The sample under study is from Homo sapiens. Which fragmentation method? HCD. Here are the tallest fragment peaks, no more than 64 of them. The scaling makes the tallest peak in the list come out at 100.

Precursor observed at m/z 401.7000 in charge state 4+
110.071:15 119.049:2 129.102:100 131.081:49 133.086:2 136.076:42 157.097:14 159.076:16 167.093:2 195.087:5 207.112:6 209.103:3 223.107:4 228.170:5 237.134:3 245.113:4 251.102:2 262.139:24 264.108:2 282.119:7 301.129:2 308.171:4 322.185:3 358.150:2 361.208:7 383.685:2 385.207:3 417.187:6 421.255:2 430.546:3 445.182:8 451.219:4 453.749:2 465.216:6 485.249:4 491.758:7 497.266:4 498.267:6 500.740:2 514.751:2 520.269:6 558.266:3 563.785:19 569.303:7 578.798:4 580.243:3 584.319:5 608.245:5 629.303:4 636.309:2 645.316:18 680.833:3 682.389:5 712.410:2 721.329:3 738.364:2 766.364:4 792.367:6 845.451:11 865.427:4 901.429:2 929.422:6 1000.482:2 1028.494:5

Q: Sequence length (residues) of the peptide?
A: It has 15 residues.

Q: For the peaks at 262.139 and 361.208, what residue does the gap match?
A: The spacing of 99.069 matches valine (V), whose residue mass is 99.068.

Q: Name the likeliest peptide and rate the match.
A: GVSAYSGHYIAHVKD
Reliability: high, 99%
Lower-ranked matches: none

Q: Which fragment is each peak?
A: 110.071 = immonium H, 129.102 = a2, 131.081 = internal SA-CO, 136.076 = immonium Y, 157.097 = b2, 159.076 = internal SA, 167.093 = internal GH-CO, 195.087 = internal GH, 209.103 = internal AH, 223.107 = internal YS-CO, 228.170 = internal VK, 237.134 = internal HV, 245.113 = y2-NH3, 251.102 = internal YS, 262.139 = y2, 264.108 = internal SGH-H2O, 282.119 = internal SGH, 301.129 = internal HY, 308.171 = internal AHV, 322.185 = internal IAH, 358.150 = internal GHY, 361.208 = y3, 421.255 = internal IAHV, 430.546 = y11 3+, 445.182 = internal YSGH, 485.249 = internal HYIA, 491.758 = y8 2+, 498.267 = y4, 520.269 = y9 2+, 563.785 = y10 2+, 569.303 = y5, 636.309 = y11-H2O 2+, 645.316 = y11 2+, 680.833 = y12 2+, 682.389 = y6, 845.451 = y7

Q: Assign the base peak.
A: Peak m/z 129.102 -> a2: the first 2 residues (GV), charge 1+, minus CO.

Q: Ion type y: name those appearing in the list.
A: y2, y3, y4, y5, y6, y7, y8, y9, y10, y11 and y12.